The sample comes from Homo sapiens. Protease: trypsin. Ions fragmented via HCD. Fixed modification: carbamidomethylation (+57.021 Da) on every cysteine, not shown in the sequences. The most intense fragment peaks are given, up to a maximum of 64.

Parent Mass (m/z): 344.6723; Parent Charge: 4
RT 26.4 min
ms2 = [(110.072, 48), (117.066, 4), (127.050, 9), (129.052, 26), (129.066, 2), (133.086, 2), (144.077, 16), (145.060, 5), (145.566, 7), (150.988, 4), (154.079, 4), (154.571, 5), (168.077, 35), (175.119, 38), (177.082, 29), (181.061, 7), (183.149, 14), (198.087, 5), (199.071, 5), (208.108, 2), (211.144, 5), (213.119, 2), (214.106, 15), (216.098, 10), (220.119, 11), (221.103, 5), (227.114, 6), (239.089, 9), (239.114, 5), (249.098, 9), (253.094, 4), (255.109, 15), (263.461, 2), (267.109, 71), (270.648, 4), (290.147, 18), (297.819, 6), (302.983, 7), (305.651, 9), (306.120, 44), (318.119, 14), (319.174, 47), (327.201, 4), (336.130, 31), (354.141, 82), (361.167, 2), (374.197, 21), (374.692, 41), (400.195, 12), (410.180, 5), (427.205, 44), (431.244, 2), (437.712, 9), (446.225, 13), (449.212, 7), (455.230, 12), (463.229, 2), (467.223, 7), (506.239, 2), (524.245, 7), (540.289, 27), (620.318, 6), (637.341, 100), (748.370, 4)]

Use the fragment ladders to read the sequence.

Taking the precursor at m/z 344.6723 with its charge of 4+, we get a neutral mass of 1374.660 Da.

y ions, from the C-terminus, starting at water plus a proton (19.018):
y1 175.119: +156.101 = R
y2 290.147: +115.028 = D
y3 427.205: +137.058 = H
y4 540.289: +113.084 = L/I
y5 637.341: +97.052 = P
Final y -> MH+: 738.33 = an open gap

The b-ion series, read from the N-terminus, with a start of 1.007 (one proton):
b2 267.109: +266.102 = a gap that fits E + H (order open)
b3 354.141: +87.032 = S
b4 467.223: +113.082 = L/I
b5 524.245: +57.022 = G

The complement of y 637.341 lies 215.09 from b 524.245: a gap that fits N + T, or Q + S (order open)

That gives [gap 266.102]SLG[gap 215.09]PLHDR; these steps do not settle the rest. L = Leu or Ile.

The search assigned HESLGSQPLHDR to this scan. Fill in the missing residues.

266.102 Da is HE, whose residues add up to 266.102.
215.09 Da is SQ, whose residues add up to 215.091.
Calculated mass 1374.664 Da; observed 1374.660 Da.

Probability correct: 99%
Peak identities: y5 637.341, b3 354.141, b2 267.109, immonium H 110.072, y5++ 319.174, y3 427.205, y6-NH3++ 374.692, y1 175.119, b3-H2O 336.130, y4 540.289, y6-H2O++ 374.197, y2 290.147, y3++ 214.106, internal PL-CO 183.149, y8-H2O++ 446.225, y8++ 455.230, internal SQ 216.098, b2-H2O 249.098, internal GS-H2O 127.050, b4-H2O 449.212, b4 467.223, b5 524.245, y5-NH3 620.318, internal PL 211.144, internal GS 145.060, internal SQ-H2O 198.087, a2 239.114, y3-NH3 410.180, internal GS-CO 117.066, internal HD 253.094, y6-NH3 748.370, y4++ 270.648, b7-H2O++ 361.167, y5+++ 213.119, b5-H2O 506.239, internal PLHD 463.229